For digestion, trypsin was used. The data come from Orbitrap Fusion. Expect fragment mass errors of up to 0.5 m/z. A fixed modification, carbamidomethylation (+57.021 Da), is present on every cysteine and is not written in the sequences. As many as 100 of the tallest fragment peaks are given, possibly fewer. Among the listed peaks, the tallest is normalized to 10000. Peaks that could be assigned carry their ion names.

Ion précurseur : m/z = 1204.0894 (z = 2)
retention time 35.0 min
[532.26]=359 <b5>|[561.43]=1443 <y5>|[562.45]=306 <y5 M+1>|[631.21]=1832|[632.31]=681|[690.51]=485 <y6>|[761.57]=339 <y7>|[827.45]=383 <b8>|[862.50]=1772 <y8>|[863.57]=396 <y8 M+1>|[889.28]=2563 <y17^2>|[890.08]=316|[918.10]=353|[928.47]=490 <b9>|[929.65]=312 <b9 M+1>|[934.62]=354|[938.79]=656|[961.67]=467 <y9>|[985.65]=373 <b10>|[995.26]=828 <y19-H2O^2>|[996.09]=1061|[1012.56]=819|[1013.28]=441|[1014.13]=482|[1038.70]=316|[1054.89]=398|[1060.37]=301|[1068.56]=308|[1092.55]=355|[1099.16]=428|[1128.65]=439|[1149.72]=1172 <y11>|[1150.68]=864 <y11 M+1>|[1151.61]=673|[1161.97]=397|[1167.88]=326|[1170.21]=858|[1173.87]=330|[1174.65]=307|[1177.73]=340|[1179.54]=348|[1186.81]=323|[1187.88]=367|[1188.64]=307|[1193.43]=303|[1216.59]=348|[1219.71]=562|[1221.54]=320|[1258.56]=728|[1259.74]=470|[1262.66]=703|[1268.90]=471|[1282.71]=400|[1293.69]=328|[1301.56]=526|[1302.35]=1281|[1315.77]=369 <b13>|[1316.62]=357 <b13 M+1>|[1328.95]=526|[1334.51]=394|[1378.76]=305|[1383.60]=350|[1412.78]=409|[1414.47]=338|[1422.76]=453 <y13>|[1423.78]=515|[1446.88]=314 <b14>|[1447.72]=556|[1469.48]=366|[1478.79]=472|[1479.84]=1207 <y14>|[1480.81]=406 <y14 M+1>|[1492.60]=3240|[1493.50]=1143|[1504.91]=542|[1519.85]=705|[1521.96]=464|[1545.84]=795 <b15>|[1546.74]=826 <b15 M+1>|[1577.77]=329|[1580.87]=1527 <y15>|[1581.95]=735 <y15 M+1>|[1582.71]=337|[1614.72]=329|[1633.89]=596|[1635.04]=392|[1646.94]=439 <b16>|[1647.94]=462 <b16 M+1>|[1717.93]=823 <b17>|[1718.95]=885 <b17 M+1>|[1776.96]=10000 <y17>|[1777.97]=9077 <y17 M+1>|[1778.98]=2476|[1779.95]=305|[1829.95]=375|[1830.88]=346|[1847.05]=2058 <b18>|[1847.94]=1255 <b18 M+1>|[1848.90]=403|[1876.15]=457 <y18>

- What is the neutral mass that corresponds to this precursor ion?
  Subtract 1.00728 from the m/z and multiply the result by 2: 2406.164 Da.

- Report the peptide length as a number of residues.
  23 residues.

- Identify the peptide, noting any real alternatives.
  AAEEMVPVTGCLGMVTAEPVFAK (confident, 99%)

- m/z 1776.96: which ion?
  The identity of the m/z 1776.96 peak is y17: the last 17 residues (PVTGCLGMVTAEPVFAK), charge 1+.

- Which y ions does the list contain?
  y5, y6, y7, y8, y9, y11, y13, y14, y15, y17 and y18.